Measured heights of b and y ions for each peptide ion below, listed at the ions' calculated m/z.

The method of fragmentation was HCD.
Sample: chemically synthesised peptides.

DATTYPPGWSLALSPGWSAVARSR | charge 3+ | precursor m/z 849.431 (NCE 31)
175.119 | 30 [y1]
187.071 | 80 [b2]
288.119 | 40 [b3]
389.167 | 20 [b4]
543.794 | 20 [y10++]
552.230 | 10 [b5]
643.852 | 20 [y12++]
679.370 | 40 [y13++]
735.912 | 20 [y14++]
779.428 | 50 [y15++]
872.468 | 30 [y16++]
900.979 | 70 [y17++]
949.505 | 200 [y18++]
989.528 | 180 [y9]
998.032 | 1000 [y19++]
1079.563 | 150 [y20++]
1086.580 | 20 [y10]
1130.087 | 70 [y21++]
1173.612 | 10 [y11]
1180.611 | 10 [y22++]

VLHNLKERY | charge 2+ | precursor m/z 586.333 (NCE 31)
182.081 | 10 [y1]
213.160 | 30 [b2]
338.182 | 40 [y2]
350.219 | 180 [b3]
411.727 | 30 [y6++]
464.262 | 50 [b4]
467.225 | 50 [y3]
480.257 | 1000 [y7++]
495.796 | 40 [b8++]
536.799 | 230 [y8++]
577.346 | 50 [b5]
595.320 | 90 [y4]
708.404 | 100 [y5]
822.447 | 260 [y6]
959.506 | 120 [y7]

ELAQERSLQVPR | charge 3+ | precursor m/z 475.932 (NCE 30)
175.119 | 40 [y1]
243.134 | 40 [b2]
272.172 | 140 [y2]
371.240 | 90 [y3]
428.262 | 130 [y7++]
492.783 | 400 [y8++]
499.299 | 190 [y4]
556.812 | 410 [y9++]
592.331 | 1000 [y10++]
612.383 | 20 [y5]
648.873 | 60 [y11++]
699.415 | 30 [y6]

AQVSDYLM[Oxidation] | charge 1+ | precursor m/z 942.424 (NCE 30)
166.053 | 680 [y1]
200.103 | 1000 [b2]
279.137 | 860 [y2]
299.171 | 380 [b3]
386.203 | 80 [b4]
442.201 | 290 [y3]
501.230 | 250 [b5]
557.228 | 70 [y4]
644.260 | 100 [y5]
664.294 | 260 [b6]
743.328 | 70 [y6]
777.378 | 90 [b7]

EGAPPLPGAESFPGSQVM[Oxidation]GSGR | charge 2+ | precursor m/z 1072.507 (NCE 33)
175.119 | 66 [y1]
187.071 | 53 [b2]
258.108 | 92 [b3]
355.161 | 250 [b4]
376.194 | 92 [y4]
452.214 | 92 [b5]
523.229 | 39 [y5]
565.298 | 276 [b6]
622.298 | 26 [y6]
662.351 | 105 [b7]
750.356 | 13 [y7]
790.362 | 250 [y16++]
846.904 | 26 [y17++]
894.410 | 53 [y9]
895.431 | 13 [y18++]
943.957 | 1000 [y19++]
991.463 | 460 [y10]
1138.531 | 105 [y11]
1225.563 | 132 [y12]
1354.606 | 66 [y13]
1482.664 | 53 [y15]
1579.717 | 487 [y16]
1692.801 | 39 [y17]
1789.854 | 66 [y18]

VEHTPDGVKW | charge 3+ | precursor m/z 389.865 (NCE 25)
183.592 | 12 [b3++]
205.097 | 312 [y1]
216.634 | 25 [y3++]
229.118 | 50 [b2]
234.116 | 100 [b4++]
245.145 | 38 [y4++]
282.642 | 25 [b5++]
333.192 | 500 [y2]
340.156 | 350 [b6++]
351.184 | 450 [y6++]
366.177 | 312 [b3]
368.667 | 25 [b7++]
401.708 | 50 [y7++]
432.261 | 62 [y3]
467.225 | 387 [b4]
470.238 | 225 [y8++]
482.248 | 50 [b9++]
489.282 | 538 [y4]
534.759 | 1000 [y9++]
604.309 | 288 [y5]
679.305 | 50 [b6]
701.362 | 450 [y6]
736.326 | 262 [b7]
802.409 | 250 [y7]
835.394 | 88 [b8]

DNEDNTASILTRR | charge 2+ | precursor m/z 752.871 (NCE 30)
175.119 | 120 [y1]
230.077 | 60 [b2]
359.120 | 30 [b3]
459.280 | 20 [y8++]
474.147 | 20 [b4]
516.301 | 640 [y9++]
573.815 | 120 [y10++]
638.336 | 30 [y11++]
689.237 | 20 [b6]
695.358 | 1000 [y12++]
745.468 | 20 [y6]
816.505 | 20 [y7]
917.553 | 20 [y8]
1330.623 | 40 [b12]

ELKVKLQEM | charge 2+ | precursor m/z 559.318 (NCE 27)
150.058 | 610 [y1]
243.134 | 230 [b2]
279.101 | 210 [y2]
371.229 | 90 [b3]
407.159 | 160 [y3]
420.271 | 140 [b7++]
438.255 | 840 [y7++]
470.297 | 240 [b4]
484.792 | 350 [b8++]
494.797 | 850 [y8++]
520.244 | 130 [y4]
648.339 | 770 [y5]
711.476 | 130 [b6]
747.407 | 1000 [y6]
839.535 | 250 [b7]
875.502 | 860 [y7]

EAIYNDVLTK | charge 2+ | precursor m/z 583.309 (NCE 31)
147.113 | 70 [y1]
201.087 | 390 [b2]
248.160 | 200 [y2]
314.171 | 70 [b3]
361.245 | 200 [y3]
426.727 | 80 [y7++]
460.313 | 110 [y4]
483.269 | 40 [y8++]
575.340 | 190 [y5]
689.383 | 610 [y6]
852.446 | 1000 [y7]
965.530 | 200 [y8]
1036.567 | 20 [y9]

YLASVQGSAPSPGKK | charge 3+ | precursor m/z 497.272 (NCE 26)
147.113 | 10 [y1]
277.155 | 170 [b2]
307.187 | 80 [y6++]
342.706 | 10 [y7++]
348.192 | 30 [b3]
414.732 | 20 [y9++]
429.282 | 50 [y4]
478.762 | 60 [y10++]
528.296 | 50 [y11++]
534.292 | 10 [b5]
571.812 | 110 [y12++]
607.330 | 1000 [y13++]
613.367 | 210 [y6]
663.872 | 170 [y14++]
684.404 | 40 [y7]
771.436 | 30 [y8]
828.457 | 120 [y9]
956.516 | 30 [y10]

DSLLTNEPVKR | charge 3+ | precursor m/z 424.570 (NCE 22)
175.119 | 20 [y1]
203.066 | 120 [b2]
316.150 | 60 [b3]
371.714 | 60 [y6++]
422.238 | 620 [y7++]
429.234 | 20 [b4]
478.780 | 1000 [y8++]
499.335 | 70 [y4]
535.322 | 480 [y9++]
578.838 | 30 [y10++]
628.378 | 20 [y5]
742.421 | 30 [y6]
843.468 | 30 [y7]

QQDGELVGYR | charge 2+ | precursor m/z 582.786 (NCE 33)
175.119 | 240 [y1]
257.124 | 70 [b2]
338.182 | 80 [y2]
395.204 | 1000 [y3]
494.272 | 650 [y4]
607.356 | 680 [y5]
736.399 | 110 [y6]
793.420 | 480 [y7]
908.447 | 720 [y8]
1036.506 | 50 [y9]

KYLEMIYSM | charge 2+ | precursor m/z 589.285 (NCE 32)
150.058 | 930 [y1]
237.090 | 1000 [y2]
292.166 | 40 [b2]
400.154 | 70 [y3]
405.250 | 100 [b3]
534.292 | 120 [b4]
665.333 | 410 [b5]
778.417 | 670 [b6]
941.480 | 290 [b7]
1028.512 | 100 [b8]

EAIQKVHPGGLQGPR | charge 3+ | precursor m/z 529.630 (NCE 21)
201.087 | 111 [b2]
391.219 | 1000 [y8++]
403.730 | 56 [b7++]
459.749 | 56 [y9++]
509.277 | 56 [b10++]
573.331 | 167 [y11++]
637.360 | 333 [y12++]
693.902 | 222 [y13++]
781.432 | 111 [y8]
806.452 | 333 [b7]